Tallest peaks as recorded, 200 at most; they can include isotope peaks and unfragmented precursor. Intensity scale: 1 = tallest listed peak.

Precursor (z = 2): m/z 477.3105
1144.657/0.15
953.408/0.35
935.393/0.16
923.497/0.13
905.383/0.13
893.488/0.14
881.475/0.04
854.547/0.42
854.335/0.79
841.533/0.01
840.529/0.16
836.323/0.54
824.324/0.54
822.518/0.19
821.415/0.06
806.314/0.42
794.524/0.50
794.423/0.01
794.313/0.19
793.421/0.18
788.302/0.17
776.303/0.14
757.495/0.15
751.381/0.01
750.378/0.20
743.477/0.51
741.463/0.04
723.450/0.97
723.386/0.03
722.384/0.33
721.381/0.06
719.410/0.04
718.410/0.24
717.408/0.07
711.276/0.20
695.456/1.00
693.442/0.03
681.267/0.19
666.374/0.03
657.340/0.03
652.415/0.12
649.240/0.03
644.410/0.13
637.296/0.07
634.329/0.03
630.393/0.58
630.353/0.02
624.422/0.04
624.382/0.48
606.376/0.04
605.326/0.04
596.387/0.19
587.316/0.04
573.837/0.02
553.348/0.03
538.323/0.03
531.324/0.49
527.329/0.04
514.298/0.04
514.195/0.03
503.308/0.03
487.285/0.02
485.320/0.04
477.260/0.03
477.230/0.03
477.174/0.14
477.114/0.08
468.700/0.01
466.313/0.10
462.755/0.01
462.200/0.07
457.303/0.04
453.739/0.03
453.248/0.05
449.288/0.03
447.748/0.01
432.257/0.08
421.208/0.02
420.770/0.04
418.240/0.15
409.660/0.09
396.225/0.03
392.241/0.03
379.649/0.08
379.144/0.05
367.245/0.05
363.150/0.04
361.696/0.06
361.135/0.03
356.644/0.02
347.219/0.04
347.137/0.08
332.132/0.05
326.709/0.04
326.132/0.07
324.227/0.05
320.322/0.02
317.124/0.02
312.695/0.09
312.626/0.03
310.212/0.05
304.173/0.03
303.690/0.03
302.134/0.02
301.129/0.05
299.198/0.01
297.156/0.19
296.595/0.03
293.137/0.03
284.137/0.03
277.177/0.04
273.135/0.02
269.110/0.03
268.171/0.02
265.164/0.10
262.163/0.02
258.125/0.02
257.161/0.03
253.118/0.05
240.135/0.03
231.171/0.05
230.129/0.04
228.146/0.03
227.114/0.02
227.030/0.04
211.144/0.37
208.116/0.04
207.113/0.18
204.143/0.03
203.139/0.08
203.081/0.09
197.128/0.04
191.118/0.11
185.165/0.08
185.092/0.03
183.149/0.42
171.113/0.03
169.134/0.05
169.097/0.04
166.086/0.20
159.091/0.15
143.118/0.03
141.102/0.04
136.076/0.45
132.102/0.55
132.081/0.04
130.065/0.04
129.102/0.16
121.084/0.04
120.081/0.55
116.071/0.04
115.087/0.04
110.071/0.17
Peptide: VPLRVSAVI
Certainty: 99%
PTMs: none | Formula: C44H80N12O11 | Calculated monoisotopic mass: 952.6070 Da | Explained intensity: 23% | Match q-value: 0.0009 | From protein: Rho GTPase-activating protein 31 (ARHGAP31, Q2M1Z3) | Position in protein: 494-502 | Taxon: Homo sapiens
What each peak is: y1 at 132.102, y2 at 231.171, y6 at 644.410, y7 at 757.495, y8 at 854.547, b2 at 197.128, b3 at 310.212, b4 at 466.313, b6 at 652.415, b6++ at 326.709, b7 at 723.450, b8 at 822.518, b4-NH3 at 449.288, a2 at 169.134, a6 at 624.422, a7 at 695.456, a8 at 794.524

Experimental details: The biological material was derived from Homo sapiens. Sample details: material: lung tumor tissue; clinical group: non-small cell lung carcinoma; extract: MHC class I immunoprecipitation (W6/32), eluted peptides. Protease treatment was omitted before the peptides were measured. Instrument for these spectra: orbitrap.